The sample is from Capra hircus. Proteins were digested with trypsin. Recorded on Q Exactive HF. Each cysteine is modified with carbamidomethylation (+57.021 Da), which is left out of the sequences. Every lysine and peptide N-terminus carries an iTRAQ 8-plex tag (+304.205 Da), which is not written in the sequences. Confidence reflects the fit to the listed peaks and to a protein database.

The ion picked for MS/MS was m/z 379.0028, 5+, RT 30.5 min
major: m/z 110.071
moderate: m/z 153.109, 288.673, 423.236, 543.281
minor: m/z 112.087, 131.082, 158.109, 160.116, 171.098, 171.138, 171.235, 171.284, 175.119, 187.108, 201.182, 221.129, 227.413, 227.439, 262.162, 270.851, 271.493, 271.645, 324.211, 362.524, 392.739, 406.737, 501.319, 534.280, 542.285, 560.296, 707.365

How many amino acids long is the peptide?
A total of 13 residues.

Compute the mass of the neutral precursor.
M = (m/z − 1.00728) × 5 = 1889.978 Da.

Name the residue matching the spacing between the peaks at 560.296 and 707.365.
Spacing 147.069 -> phenylalanine (F), residue mass 147.068.

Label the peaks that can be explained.
175.119 [y1]; 423.236 [y3]; 560.296 [y4]; 707.365 [y5]; 288.673 [b2++]; 406.737 [b4++]; 271.493 [b4+++]; 543.281 [b7++]; 362.524 [b7+++]; 542.285 [y4-H2O]; 271.645 [y4-H2O++]; 534.280 [b7-H2O++]; 110.071 [Imm-H]; 112.087 [Imm-R-NH3]

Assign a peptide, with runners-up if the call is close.
DRVHSADVFHTFR (very high)

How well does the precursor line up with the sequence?
Calculation gives m/z 379.0033, hence an error of -1.4 ppm.